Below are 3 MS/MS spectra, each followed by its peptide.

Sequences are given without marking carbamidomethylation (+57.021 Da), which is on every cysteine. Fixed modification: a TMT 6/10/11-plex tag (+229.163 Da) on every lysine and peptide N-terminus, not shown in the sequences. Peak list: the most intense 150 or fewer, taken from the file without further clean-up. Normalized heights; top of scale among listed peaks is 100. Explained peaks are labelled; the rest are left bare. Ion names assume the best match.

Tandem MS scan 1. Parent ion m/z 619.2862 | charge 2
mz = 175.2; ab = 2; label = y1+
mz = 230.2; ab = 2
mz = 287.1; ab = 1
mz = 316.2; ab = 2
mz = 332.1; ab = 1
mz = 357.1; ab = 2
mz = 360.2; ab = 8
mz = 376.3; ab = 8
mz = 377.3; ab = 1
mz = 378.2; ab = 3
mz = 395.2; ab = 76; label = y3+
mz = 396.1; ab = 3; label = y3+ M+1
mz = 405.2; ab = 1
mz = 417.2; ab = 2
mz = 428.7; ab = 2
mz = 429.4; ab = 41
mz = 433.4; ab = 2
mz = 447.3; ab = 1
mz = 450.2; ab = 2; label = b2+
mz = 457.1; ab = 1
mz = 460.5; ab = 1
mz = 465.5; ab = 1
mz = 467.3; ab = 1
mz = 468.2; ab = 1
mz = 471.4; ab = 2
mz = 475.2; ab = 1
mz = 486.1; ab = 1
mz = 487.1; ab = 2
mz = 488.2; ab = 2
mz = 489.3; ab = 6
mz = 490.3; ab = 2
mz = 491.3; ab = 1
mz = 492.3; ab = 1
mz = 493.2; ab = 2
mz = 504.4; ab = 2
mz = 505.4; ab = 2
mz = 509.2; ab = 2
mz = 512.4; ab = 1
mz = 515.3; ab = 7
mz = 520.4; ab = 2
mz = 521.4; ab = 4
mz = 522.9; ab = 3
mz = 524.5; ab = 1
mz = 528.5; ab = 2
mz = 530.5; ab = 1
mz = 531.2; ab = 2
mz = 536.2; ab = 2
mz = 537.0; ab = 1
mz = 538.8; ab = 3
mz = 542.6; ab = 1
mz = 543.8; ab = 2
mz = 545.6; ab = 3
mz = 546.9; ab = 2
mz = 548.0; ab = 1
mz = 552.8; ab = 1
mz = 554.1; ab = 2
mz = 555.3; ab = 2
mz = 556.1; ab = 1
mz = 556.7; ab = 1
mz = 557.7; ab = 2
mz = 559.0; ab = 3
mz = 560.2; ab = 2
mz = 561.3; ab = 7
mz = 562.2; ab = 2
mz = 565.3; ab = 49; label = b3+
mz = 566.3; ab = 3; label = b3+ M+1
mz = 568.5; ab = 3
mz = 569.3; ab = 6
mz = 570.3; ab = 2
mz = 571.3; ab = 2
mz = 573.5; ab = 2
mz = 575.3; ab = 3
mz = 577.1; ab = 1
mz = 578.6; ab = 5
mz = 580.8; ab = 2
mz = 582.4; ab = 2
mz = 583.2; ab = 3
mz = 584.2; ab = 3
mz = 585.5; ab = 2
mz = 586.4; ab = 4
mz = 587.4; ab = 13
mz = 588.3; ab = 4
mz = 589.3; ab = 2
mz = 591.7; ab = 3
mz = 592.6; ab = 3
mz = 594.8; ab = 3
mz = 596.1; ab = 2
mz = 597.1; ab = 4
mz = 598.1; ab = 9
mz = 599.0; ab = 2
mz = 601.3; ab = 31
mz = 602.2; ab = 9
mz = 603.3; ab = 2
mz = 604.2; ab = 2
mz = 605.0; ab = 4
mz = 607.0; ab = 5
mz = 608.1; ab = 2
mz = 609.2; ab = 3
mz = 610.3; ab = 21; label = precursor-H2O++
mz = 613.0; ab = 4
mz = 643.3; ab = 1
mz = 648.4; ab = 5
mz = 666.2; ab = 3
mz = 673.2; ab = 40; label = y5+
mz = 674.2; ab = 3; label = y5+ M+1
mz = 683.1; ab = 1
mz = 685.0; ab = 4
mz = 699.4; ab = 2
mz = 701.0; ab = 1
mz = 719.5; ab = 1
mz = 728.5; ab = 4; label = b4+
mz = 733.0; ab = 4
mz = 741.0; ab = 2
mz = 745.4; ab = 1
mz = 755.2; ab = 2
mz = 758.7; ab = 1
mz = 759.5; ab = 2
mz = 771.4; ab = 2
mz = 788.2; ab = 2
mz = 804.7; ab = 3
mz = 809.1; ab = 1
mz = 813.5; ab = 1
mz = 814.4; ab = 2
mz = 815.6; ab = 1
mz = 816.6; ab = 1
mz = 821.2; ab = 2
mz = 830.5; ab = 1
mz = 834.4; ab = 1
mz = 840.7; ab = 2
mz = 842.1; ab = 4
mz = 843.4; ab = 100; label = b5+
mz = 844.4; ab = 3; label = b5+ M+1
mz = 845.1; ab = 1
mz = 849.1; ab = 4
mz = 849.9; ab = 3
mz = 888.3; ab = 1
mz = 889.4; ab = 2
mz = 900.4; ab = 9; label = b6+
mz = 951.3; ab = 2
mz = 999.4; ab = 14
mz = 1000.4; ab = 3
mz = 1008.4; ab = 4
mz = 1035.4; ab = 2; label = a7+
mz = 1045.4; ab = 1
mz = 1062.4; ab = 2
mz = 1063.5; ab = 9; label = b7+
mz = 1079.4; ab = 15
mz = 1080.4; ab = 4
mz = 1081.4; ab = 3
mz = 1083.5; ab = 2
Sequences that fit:
1. GYDYDGYR [0.99]
Calculated monoisotopic mass: 1236.5614 Da

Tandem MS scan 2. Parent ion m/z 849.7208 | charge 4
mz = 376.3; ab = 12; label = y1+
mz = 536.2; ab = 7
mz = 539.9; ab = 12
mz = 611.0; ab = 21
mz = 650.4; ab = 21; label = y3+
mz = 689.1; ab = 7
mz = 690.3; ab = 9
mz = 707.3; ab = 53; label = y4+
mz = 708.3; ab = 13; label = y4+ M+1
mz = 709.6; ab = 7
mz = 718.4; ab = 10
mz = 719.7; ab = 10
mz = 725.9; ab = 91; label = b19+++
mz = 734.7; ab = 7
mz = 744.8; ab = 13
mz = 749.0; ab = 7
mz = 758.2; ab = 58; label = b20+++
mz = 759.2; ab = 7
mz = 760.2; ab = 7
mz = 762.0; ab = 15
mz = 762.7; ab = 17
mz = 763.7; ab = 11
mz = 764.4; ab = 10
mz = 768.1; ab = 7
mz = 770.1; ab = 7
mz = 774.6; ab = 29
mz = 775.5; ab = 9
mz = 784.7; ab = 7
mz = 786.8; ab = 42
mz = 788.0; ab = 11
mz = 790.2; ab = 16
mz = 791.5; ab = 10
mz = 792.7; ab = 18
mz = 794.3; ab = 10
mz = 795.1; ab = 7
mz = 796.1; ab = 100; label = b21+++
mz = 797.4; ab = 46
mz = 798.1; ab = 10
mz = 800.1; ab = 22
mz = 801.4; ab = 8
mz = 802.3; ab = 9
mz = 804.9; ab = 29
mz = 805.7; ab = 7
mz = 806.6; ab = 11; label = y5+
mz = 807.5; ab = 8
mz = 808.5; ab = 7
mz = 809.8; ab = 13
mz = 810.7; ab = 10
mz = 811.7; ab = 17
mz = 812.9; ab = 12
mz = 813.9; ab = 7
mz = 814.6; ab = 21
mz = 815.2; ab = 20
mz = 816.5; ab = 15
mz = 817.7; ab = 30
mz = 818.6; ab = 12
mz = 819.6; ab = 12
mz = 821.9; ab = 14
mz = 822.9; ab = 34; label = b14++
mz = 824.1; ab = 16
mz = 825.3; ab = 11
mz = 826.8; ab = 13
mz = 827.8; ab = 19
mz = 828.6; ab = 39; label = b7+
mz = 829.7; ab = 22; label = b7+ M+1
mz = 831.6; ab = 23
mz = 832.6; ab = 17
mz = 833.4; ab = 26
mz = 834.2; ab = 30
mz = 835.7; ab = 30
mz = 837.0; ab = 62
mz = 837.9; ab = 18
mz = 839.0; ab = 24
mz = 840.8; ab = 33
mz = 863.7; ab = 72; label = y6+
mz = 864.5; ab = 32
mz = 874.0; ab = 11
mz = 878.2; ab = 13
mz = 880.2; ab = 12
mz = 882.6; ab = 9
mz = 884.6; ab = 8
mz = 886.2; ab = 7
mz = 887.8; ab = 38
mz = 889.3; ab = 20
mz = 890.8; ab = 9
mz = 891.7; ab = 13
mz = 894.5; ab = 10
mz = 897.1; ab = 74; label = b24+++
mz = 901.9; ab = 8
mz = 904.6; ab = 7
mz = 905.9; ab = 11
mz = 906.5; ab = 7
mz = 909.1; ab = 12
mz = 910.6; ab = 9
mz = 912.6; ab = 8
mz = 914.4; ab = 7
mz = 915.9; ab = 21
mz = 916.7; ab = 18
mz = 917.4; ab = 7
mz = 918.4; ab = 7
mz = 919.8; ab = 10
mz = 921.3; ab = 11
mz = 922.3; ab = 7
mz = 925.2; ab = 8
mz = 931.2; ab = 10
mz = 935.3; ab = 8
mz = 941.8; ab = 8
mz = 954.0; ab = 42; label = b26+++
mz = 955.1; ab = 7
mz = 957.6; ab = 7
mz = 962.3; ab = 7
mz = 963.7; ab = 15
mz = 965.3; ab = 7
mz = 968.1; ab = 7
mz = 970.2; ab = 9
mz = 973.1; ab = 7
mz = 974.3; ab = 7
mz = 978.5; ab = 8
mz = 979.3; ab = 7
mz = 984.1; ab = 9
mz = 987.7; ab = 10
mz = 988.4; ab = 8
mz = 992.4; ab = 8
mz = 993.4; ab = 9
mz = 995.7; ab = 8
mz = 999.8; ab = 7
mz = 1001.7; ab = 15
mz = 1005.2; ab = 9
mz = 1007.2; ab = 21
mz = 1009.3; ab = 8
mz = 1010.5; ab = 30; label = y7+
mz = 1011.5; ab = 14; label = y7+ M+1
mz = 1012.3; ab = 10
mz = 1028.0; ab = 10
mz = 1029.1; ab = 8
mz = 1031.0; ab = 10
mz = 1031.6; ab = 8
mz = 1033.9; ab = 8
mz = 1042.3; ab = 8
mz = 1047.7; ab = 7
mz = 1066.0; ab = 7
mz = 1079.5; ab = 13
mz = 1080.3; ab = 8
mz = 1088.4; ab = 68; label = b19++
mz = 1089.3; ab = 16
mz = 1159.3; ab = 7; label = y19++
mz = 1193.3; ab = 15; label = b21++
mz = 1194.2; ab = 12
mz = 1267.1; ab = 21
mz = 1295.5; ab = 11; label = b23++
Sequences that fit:
1. NVASLGGHIISRLPTSDLNPIFGVGNCK as its M+1 isotope [0.98]
Calculated monoisotopic mass: 3393.8597 Da

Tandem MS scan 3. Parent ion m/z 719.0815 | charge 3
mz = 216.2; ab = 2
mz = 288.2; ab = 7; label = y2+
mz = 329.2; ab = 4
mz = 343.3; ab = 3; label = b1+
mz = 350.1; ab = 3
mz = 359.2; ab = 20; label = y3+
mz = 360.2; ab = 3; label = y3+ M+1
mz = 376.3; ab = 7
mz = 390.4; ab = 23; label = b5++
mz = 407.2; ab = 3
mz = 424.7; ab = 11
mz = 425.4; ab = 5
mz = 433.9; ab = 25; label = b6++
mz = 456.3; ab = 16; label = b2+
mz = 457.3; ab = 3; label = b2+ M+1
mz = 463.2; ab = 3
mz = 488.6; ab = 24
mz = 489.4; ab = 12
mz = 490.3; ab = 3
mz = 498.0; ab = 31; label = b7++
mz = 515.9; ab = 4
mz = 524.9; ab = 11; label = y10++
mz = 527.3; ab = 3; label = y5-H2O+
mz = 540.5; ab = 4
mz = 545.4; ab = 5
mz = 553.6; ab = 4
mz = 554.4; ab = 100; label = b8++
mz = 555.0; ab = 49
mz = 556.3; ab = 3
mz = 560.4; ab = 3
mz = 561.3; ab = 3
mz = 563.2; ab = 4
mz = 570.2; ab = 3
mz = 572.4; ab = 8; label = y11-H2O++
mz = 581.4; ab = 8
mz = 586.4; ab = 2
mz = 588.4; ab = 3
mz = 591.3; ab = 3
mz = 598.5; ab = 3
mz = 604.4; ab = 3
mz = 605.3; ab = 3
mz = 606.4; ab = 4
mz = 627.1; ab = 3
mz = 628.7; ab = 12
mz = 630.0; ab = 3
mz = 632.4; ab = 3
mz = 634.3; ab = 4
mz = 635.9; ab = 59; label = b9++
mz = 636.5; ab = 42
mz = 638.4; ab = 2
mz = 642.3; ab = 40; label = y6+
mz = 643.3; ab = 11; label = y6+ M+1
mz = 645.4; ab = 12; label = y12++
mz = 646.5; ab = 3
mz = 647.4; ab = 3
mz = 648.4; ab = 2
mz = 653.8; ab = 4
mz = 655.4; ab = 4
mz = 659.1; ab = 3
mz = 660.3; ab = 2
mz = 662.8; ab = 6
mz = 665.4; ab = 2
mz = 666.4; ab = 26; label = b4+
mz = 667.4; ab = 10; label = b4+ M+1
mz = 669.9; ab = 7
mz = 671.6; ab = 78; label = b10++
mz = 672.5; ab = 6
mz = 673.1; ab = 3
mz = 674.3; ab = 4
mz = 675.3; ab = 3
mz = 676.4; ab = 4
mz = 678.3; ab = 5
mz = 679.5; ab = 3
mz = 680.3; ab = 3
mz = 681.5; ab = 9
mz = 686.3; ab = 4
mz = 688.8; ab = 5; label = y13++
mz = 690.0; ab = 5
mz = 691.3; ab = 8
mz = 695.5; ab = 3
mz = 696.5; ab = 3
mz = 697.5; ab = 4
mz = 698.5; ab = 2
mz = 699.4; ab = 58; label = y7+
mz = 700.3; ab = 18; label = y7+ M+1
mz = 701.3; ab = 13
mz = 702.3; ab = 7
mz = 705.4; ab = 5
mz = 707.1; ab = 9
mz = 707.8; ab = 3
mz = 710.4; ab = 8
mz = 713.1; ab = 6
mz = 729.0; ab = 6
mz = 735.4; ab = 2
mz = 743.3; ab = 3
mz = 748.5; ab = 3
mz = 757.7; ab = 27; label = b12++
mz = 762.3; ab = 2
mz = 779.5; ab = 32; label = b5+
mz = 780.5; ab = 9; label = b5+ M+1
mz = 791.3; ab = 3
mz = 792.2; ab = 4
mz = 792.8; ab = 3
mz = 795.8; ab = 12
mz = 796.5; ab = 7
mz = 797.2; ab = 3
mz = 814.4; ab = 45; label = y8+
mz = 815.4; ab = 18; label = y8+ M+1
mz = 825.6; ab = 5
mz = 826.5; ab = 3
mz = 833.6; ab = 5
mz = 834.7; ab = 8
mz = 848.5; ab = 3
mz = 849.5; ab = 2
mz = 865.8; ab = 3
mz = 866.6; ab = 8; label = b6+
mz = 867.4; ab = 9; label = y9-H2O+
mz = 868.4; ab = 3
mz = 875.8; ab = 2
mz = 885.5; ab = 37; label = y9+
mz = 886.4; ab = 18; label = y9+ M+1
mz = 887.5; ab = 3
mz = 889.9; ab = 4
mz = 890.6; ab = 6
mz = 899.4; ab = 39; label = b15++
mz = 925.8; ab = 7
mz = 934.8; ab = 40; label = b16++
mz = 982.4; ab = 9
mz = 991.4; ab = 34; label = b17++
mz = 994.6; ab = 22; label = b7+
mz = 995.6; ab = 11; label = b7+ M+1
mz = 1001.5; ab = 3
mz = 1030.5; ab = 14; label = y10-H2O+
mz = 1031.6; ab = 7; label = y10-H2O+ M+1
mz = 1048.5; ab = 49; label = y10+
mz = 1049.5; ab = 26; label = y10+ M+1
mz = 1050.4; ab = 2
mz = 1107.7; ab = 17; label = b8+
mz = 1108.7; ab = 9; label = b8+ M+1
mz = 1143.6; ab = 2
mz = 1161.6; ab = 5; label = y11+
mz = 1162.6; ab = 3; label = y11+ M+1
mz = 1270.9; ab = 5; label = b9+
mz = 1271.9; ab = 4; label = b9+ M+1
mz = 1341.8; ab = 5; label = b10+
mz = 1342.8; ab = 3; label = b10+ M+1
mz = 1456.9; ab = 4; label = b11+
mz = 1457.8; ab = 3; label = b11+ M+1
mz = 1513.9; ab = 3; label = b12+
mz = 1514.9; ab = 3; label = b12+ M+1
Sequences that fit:
1. LLPILSQIYADGPGEALR [0.99]
Calculated monoisotopic mass: 2154.2251 Da

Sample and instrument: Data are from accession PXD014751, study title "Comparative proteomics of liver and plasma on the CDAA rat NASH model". The sample was obtained from Rattus norvegicus. Liver homogenised, or plasma depleted of six abundant proteins; SDS denaturation, TCEP/iodoacetamide, acetone precipitation, trypsin/LysC digest, TMT labelling, high-pH reversed-phase fractionation into 8 fractions; nanoLC C18 75 cm, Orbitrap Fusion Lumos SPS-MS3. Sample details: strain: Han Wistar (RjHan:WI); time: 12 weeks on diet; diet: CDAA and CSAA animals mixed in one TMT plex. The proteins underwent trypsin digestion. Instrument = Orbitrap Fusion Lumos; fragmentation = CID. Fragment m/z values are accurate only to about 0.5.